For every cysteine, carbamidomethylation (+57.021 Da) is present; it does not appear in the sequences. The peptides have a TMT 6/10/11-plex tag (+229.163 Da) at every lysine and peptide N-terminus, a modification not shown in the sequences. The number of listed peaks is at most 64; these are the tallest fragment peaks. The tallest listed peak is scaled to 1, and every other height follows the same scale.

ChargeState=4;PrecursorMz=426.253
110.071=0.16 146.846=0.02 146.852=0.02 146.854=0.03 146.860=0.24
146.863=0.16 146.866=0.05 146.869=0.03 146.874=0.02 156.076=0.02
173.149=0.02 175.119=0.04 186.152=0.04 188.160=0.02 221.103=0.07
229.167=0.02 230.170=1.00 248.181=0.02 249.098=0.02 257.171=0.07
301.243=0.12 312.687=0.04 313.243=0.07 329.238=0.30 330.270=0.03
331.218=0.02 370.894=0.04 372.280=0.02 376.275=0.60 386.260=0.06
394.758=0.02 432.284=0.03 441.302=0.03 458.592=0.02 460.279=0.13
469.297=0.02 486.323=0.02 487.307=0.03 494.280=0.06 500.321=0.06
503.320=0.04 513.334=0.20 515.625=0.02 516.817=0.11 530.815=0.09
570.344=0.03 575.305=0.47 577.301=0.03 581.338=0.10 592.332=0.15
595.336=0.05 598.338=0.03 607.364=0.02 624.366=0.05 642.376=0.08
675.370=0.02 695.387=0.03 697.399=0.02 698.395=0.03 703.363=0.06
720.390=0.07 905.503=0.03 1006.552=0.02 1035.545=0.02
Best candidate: VMDQKEHK (0.99)
PTMs: only the fixed ones
Calculated mass: 1700.9852 Da
Matched intensity: 65%
Bond coverage: 7 of 7
Annotation: immonium H (110.071); intact tag (230.170); y2++ (257.171); a1 (301.243); y3-H2O++ (312.687); b1 (329.238); y1 (376.275); a2 (432.284); y7+++ (458.592); b2 (460.279); internal KE-H2O (469.297); internal QK (486.323); internal KE (487.307); y4++ (500.321); y2 (513.334); b5++ (530.815); b3 (575.305); b6++ (595.336); y3-H2O (624.366); y3 (642.376); a4 (675.370); b4 (703.363)

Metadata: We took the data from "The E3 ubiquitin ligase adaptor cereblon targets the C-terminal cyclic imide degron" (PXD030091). The study's record names Homo sapiens and Bos taurus. Sample conditions: strain: MM.1S; material: cells. The proteins had been digested by trypsin. Setup: Orbitrap Fusion Lumos, HCD.